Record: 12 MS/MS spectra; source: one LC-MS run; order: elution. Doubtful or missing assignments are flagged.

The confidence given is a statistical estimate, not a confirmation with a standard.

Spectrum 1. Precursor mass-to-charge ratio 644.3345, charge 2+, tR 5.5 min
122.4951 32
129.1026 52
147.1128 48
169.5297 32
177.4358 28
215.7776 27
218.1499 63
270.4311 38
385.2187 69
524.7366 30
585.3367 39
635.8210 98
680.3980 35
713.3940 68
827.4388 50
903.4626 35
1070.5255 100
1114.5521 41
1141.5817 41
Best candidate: RIDSIQNNEAK (confident, 99%)
Explained peaks:
| m/z | ion |
|---|---|
| 147.1128 | y1+ |
| 218.1499 | y2+ |
| 903.4626 | y8+ |
| 385.2187 | b3+ |
| 585.3367 | b5+ |
| 713.3940 | b6+ |
| 827.4388 | b7+ |
| 1070.5255 | b9+ |
| 129.1026 | y1-H2O+ |
| 1114.5521 | y10-NH3+ |
| 635.8210 | precursor-NH3++ |

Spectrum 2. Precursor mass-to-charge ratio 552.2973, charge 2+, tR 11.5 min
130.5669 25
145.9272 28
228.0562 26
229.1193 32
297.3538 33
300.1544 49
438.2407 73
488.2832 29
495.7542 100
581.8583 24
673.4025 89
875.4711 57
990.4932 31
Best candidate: IDAMGKELAR (confident, 99%)
Explained peaks:
| m/z | ion |
|---|---|
| 488.2832 | y4+ |
| 673.4025 | y6+ |
| 875.4711 | y8+ |
| 438.2407 | y8++ |
| 990.4932 | y9+ |
| 495.7542 | y9++ |
| 229.1193 | b2+ |
| 300.1544 | b3+ |

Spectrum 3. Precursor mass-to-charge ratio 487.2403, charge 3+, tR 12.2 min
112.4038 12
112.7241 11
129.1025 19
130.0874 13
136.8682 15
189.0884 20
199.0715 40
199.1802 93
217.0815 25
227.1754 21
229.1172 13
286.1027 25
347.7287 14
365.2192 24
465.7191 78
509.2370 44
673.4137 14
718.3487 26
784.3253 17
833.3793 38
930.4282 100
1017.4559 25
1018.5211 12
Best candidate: IIDTSPDSEHFAK (confident, 99%)
Explained peaks:
| m/z | ion |
|---|---|
| 365.2192 | y3+ |
| 718.3487 | y6+ |
| 833.3793 | y7+ |
| 930.4282 | y8+ |
| 465.7191 | y8++ |
| 1017.4559 | y9+ |
| 509.2370 | y9++ |
| 227.1754 | b2+ |
| 129.1025 | y1-H2O+ |
| 130.0874 | y1-NH3+ |
| 199.1802 | a2+ |
| 189.0884 | internal-TS |
| 199.0715 | internal-DT-H2O |
| 217.0815 | internal-DT |
| 229.1172 | internal-ID |

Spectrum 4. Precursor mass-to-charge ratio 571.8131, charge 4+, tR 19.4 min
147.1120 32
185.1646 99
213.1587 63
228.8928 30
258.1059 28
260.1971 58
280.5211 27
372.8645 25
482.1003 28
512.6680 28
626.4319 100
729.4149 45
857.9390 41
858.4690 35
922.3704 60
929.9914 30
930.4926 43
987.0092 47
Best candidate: IVVNGSETGTEKLQVPEKDIK (fairly confident, 90%)
Explained peaks:
| m/z | ion |
|---|---|
| 147.1120 | y1+ |
| 260.1971 | y2+ |
| 729.4149 | y6+ |
| 929.9914 | y17++ |
| 987.0092 | y18++ |
| 213.1587 | b2+ |
| 185.1646 | a2+ |
| 930.4926 | y17++ isotope |

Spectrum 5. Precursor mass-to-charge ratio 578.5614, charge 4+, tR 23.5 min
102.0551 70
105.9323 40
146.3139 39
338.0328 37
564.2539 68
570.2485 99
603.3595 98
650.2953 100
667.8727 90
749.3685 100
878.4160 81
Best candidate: DKIKVHTGVGVAEVEVSDDSVK (tentative, 60%)
Explained peaks:
| m/z | ion |
|---|---|
| 650.2953 | y6+ |
| 749.3685 | y7+ |
| 878.4160 | y8+ |
| 603.3595 | b12++ |
| 667.8727 | b13++ |
| 102.0551 | immonium E |

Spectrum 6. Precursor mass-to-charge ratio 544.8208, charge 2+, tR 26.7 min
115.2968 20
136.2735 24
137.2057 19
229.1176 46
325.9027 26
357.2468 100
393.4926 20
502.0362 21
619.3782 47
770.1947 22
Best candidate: LDIQYVPLK (fairly confident, 90%)
Explained peaks:
| m/z | ion |
|---|---|
| 357.2468 | y3+ |
| 619.3782 | y5+ |
| 229.1176 | b2+ |

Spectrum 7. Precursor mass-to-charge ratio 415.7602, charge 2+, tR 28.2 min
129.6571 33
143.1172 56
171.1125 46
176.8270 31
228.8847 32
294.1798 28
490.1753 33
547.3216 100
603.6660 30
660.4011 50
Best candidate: GILPGVFK (fairly confident, 90%)
Explained peaks:
| m/z | ion |
|---|---|
| 294.1798 | y2+ |
| 547.3216 | y5+ |
| 660.4011 | y6+ |
| 171.1125 | b2+ |
| 143.1172 | a2+ |

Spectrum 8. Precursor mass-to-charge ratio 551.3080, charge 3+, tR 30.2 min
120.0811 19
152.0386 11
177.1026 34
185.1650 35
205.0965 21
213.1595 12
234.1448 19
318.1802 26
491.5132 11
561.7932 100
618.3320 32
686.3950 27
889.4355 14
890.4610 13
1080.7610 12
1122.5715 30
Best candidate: GFIVLPSDHPLIESK (fairly confident, 90%)
Explained peaks:
| m/z | ion |
|---|---|
| 234.1448 | y2+ |
| 686.3950 | y6+ |
| 1122.5715 | y10+ |
| 561.7932 | y10++ |
| 618.3320 | y11++ |
| 205.0965 | b2+ |
| 318.1802 | b3+ |
| 177.1026 | a2+ |
| 185.1650 | internal-IV-CO |
| 213.1595 | internal-IV |
| 120.0811 | immonium F |

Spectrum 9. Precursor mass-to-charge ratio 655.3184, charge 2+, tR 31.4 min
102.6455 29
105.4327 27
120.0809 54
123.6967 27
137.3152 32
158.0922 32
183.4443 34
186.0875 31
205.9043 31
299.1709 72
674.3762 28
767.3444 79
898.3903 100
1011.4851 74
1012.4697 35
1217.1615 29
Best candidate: NALLMGMEFQR (fairly confident, 90%)
Explained peaks:
| m/z | ion |
|---|---|
| 767.3444 | y6+ |
| 898.3903 | y7+ |
| 1011.4851 | y8+ |
| 186.0875 | b2+ |
| 299.1709 | b3+ |
| 158.0922 | a2+ |
| 120.0809 | immonium F |

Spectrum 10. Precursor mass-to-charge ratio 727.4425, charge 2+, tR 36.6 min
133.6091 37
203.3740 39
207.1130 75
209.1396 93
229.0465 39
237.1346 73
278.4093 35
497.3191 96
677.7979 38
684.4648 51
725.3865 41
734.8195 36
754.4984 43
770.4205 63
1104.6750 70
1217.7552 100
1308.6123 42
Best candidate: HVISGLYPLTLLK (fairly confident, 90%)
Explained peaks:
| m/z | ion |
|---|---|
| 684.4648 | y6+ |
| 1104.6750 | y10+ |
| 1217.7552 | y11+ |
| 237.1346 | b2+ |
| 770.4205 | b7+ |
| 209.1396 | a2+ |

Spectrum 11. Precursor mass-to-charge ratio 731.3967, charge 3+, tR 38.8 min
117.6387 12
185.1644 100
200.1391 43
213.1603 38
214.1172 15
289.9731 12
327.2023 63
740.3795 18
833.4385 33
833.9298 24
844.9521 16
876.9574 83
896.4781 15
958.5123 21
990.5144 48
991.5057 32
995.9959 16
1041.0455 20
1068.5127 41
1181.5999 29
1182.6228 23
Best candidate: IVNISSVNALIGDKADM[+15.9949]FIR (fairly confident, 90%)
Explained peaks:
| m/z | ion |
|---|---|
| 896.4781 | y7+ |
| 1068.5127 | y9+ |
| 1181.5999 | y10+ |
| 740.3795 | y13++ |
| 833.4385 | y15++ |
| 876.9574 | y16++ |
| 990.5144 | y18++ |
| 213.1603 | b2+ |
| 327.2023 | b3+ |
| 844.9521 | y16-CH4SO++ |
| 958.5123 | y18-CH4SO++ |
| 185.1644 | a2+ |
| 200.1391 | internal-KA |
| 214.1172 | internal-VN |

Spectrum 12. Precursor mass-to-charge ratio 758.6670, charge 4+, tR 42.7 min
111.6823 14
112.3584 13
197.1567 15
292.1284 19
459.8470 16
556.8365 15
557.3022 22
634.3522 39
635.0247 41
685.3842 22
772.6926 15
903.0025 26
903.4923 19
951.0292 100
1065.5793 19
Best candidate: SFGVALVTQDIPGVAVIIGEHKDPEQLAK (tentative, 60%)
Explained peaks:
| m/z | ion |
|---|---|
| 685.3842 | y6+ |
| 1065.5793 | y9+ |
| 951.0292 | y18++ |
| 634.3522 | y18+++ |
| 292.1284 | b3+ |
| 903.4923 | b9+ |
| 557.3022 | b6-H2O+ |

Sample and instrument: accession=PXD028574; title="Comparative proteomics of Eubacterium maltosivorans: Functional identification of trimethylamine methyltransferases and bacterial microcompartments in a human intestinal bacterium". Organism(s): Eubacterium maltosivorans. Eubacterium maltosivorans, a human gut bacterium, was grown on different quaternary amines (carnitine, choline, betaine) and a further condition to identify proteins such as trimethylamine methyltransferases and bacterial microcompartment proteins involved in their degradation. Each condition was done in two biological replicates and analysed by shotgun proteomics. Recorded for this sample: material: cells; medium: basal medium with 2.5 g/L peptone and 2.5 g/L yeast extract; treatment: betaine; dose: 20 mM; time: late exponential phase. Cleavage enzyme: trypsin. Fragmentation by HCD; spectra measured on Orbitrap Exploris 480.